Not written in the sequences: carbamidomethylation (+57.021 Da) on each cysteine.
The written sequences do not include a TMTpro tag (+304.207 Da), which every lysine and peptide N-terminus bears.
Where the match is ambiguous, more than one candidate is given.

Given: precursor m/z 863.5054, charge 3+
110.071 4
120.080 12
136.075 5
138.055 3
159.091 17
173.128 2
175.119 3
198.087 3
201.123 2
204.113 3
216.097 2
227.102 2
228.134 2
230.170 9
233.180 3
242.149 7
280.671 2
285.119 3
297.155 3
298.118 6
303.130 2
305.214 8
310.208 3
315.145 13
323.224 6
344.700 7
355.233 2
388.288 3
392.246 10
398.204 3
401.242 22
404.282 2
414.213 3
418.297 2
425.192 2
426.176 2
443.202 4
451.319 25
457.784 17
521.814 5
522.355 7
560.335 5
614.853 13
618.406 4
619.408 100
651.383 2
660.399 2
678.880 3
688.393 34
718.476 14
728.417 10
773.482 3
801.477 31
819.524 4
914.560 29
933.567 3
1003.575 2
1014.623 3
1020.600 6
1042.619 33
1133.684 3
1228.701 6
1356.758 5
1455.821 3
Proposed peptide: SPAQILQWQVLSNTVPAK
Confidence: 99%
PTMs: only the fixed ones
Elemental formula: C106[13C]14H196N26[15N]4O32
Calculated monoisotopic mass: 2587.4983 Da
Precursor error: -1.5 ppm
Explained intensity: 73%
Cleavages seen: 16 of 17
Organism: Bos taurus
Precursor neutral mass: 2587.494 Da
Stretches of unproven order: P2-A3
Interpreted peaks:
110.071 4 ?
120.080 12 ?
136.075 5 ?
138.055 3 ?
159.091 17 imm W
173.128 2 int(LS-CO)
175.119 3 ?
198.087 3 int(NT-H2O)
201.123 2 int(LS)
204.113 3 ?
216.097 2 int(NT)
227.102 2 ?
228.134 2 int(QV)
230.170 9 ?
233.180 3 ?
242.149 7 int(QI)
280.671 2 ?
285.119 3 int(SNT-H2O)
297.155 3 int(PAQ)
298.118 6 ?
303.130 2 int(SNT)
305.214 8 intact tag
310.208 3 y3++
315.145 13 int(QW)
323.224 6 ?
344.700 7 ?
355.233 2 int(QIL)
388.288 3 ?
392.246 10 b1+
398.204 3 ?
401.242 22 ?
404.282 2 ?
414.213 3 int(WQV)
418.297 2 ?
425.192 2 ?
426.176 2 ?
443.202 4 int(QWQ)
451.319 25 y1+
457.784 17 ?
521.814 5 ?
522.355 7 y2+
560.335 5 b3+
614.853 13 ?
618.406 4 ?
619.408 100 y3+
651.383 2 int(PAQILQ)
660.399 2 a4+
678.880 3 ?
688.393 34 b4+
718.476 14 y4+
728.417 10 ?
773.482 3 a5+
801.477 31 b5+
819.524 4 y5+
914.560 29 b6+
933.567 3 y6+
1003.575 2 y7-NH3+
1014.623 3 a7+
1020.600 6 y7+
1042.619 33 b7+
1133.684 3 y8+
1228.701 6 b8+
1356.758 5 b9+
1455.821 3 b10+

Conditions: The biological source of the sample is Homo sapiens. Digestion enzyme: trypsin. The peptide ions were fragmented by HCD; the mass spectrometer was Orbitrap Exploris 480.